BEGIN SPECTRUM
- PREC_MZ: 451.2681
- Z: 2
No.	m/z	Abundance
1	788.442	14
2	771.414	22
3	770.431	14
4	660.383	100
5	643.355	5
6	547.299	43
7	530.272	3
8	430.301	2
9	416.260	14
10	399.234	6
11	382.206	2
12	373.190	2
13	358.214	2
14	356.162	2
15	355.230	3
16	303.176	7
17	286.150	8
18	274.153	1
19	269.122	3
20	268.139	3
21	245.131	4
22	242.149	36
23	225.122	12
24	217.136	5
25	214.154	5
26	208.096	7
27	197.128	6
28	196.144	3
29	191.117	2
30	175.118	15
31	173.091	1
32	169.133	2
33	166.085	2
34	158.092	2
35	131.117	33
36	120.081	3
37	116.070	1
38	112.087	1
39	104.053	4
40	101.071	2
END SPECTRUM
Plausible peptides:
  LQIMLQR | 0.99
Mods: none
Explained intensity: 79%
Bond coverage: 6 of 6
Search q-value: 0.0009
Precursor neutral mass: 900.522 Da
Ion assignments: y1 (175.118), y2 (303.176), y3 (416.260), y4 (547.299), y4++ (274.153), y5 (660.383), y6 (788.442), b2 (242.149), b3 (355.230), y1-NH3 (158.092), y2-NH3 (286.150), y3-NH3 (399.234), y4-NH3 (530.272), y5-NH3 (643.355), y6-NH3 (771.414), b2-NH3 (225.122), a2 (214.154), internal IM-CO (217.136), internal IM (245.131), internal IML (358.214), internal QIM (373.190), imm. Q (101.071), imm. M (104.053), imm. R-NH3 (112.087)

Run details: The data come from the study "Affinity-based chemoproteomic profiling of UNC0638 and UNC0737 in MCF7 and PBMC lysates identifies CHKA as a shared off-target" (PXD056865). Source organism: Homo sapiens. The sample: strain: peripheral blood mononuclear cells; material: whole cell lysate; extract: affinity pull-down on immobilised UNC0965 (biotinylated UNC0638). enzyme=trypsin. The experiment used Q Exactive as its mass spectrometer. Note that fragments of known charge are reported as if singly charged.